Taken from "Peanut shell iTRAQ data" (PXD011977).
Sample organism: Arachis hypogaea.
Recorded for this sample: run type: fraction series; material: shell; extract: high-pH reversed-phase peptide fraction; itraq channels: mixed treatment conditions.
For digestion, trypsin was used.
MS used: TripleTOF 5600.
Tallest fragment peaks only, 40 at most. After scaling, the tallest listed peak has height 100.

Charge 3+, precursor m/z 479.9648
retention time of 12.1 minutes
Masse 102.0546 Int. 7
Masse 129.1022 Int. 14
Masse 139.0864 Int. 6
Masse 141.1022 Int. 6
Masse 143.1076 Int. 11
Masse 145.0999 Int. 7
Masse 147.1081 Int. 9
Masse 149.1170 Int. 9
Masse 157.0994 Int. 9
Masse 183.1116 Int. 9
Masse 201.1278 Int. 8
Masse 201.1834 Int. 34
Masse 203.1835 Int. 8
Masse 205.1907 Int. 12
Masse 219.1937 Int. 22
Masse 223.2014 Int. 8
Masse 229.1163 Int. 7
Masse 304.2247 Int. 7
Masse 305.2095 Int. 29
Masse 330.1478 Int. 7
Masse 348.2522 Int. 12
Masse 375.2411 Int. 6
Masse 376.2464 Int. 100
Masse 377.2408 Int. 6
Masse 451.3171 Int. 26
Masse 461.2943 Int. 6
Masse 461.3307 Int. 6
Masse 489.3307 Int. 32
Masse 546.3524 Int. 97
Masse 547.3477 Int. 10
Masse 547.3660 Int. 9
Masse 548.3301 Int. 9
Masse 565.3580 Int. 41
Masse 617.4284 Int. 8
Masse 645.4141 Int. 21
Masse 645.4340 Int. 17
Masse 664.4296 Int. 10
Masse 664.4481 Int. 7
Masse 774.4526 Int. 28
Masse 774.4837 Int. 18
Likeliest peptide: [iTRAQ8plex]-AIGVEVNK[iTRAQ8plex]
Confidence: firm
Also possible: none
Calculated monoisotopic mass: 1436.8812 Da
Explained intensity: 67%
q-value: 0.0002
Order not shown by the fragments: none
Fragment annotation: 102.05: Imm-E, 129.10: int GV-CO, 157.10: int GV, 229.12: int VE, 305.21: tag ion, 348.25: a1, 376.25: b1, 451.32: y1, 461.33: a2, 489.33: b2, 546.35: b3, 547.35: y2-H2O, 548.33: y2-NH3, 565.36: y2, 617.43: a4, 645.41: b4, 664.43: y3, 774.45: b5